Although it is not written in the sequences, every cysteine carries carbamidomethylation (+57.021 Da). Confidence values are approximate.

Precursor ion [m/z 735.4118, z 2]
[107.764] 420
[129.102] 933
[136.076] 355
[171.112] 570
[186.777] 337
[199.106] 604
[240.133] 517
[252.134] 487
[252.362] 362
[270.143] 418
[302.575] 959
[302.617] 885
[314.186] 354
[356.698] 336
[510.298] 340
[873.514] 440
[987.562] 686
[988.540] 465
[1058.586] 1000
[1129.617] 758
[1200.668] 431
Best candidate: TPAAAANQTVSIVAR
Certainty: probable
PTMs: none; Formula: C62H108N20O21; Explained intensity: 51%; Backbone bonds with an ion: 6 of 14; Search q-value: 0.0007; From protein: T-complex protein 1 subunit delta (ASPBRDRAFT_116830, A0A1L9UVB0); Neutral mass: 1468.809 Da
Peak labels: 171.112 = a2; 199.106 = b2; 240.133 = int. PAA; 252.134 = b3-H2O; 270.143 = b3; 873.514 = y8; 987.562 = y9; 1058.586 = y10; 1129.617 = y11; 1200.668 = y12

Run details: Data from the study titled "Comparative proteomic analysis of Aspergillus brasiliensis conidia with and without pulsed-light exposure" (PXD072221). Material from Aspergillus brasiliensis CBS 101740 was analysed. Recorded for this sample: strain: CBS 101740; material: conidia; treatment: untreated control; dose: 0 J/cm2. The digest was prepared with trypsin. Recorded on Q Exactive HF.